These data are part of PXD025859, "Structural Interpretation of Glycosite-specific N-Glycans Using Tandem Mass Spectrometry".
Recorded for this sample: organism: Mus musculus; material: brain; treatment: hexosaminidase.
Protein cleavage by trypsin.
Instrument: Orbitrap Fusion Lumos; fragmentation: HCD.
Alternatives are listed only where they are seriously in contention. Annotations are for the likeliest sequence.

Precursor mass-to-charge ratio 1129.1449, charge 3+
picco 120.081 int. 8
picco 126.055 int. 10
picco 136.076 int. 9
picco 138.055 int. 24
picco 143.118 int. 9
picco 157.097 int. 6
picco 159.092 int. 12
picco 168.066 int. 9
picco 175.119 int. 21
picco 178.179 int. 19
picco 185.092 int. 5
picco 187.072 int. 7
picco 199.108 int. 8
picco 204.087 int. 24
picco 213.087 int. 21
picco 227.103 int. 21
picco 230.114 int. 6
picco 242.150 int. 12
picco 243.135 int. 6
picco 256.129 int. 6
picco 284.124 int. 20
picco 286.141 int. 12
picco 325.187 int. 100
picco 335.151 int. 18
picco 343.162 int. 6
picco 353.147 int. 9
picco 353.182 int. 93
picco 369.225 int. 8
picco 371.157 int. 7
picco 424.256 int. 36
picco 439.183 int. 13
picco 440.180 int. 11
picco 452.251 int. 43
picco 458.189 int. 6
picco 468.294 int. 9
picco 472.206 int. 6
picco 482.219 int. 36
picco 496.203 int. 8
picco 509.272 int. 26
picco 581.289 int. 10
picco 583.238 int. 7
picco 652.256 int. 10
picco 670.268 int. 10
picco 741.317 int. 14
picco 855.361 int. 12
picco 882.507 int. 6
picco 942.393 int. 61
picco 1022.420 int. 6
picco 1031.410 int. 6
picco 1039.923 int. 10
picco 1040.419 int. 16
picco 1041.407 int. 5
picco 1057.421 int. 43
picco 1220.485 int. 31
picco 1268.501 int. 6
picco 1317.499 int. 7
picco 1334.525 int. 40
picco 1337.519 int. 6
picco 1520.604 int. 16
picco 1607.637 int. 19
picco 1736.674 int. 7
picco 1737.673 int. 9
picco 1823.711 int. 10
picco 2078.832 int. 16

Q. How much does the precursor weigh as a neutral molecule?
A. Subtract 1.00728 from the m/z and multiply the result by 3: 3384.413 Da.

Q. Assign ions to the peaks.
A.
mz,ion
175.12,y1 +R
335.15,y2 +C[+57.0215]
482.22,y3 +F
581.29,y4 +V
741.32,y5 +C[+57.0215]
855.36,y6 +N
942.39,y7 +S
1057.42,y8 +D
1220.49,y9 +Y
1334.53,y10 +N
1520.60,y11 +W
1607.64,y12 +S
1736.67,y13 +E
1823.71,y14 +S
2078.83,y17 +PGT
1039.92,y17^2
1268.50,y22^2
353.18,b4
452.25,b5 +V
509.27,b6 +G
1317.50,y10-NH3
1031.41,y17-NH3^2
325.19,a4
424.26,a5
157.10,int VG
185.09,int SP
187.07,int GE
199.11,int EP-CO
213.09,int PD
227.10,int EP
242.15,int AGL
256.13,int PGT
284.12,int GEP
286.14,int VGE
343.16,int SPGT
371.16,int PEGS
439.18,int EPDP
458.19,int PEGSS
472.21,int PGTSE
496.20,int PDPEG
583.24,int PDPEGS
120.08,imm F
136.08,imm Y
159.09,imm W
1040.42,y17^2 M+1
1737.67,y13 M+1

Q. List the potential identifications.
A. [-17.0265]-QAGLVGEPDPEGSSPGTSESWNYDSNC[+57.0215]VFC[+57.0215]R [99%]

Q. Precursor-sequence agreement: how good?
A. Referenced to the computed m/z of 1129.1385, the error is +5.7 ppm.

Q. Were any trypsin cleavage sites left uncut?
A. Missed sites: 0.

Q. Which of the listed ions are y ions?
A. y1, y2, y3, y4, y5, y6, y7, y8, y9, y10, y11, y12, y13, y14, y17 and y22.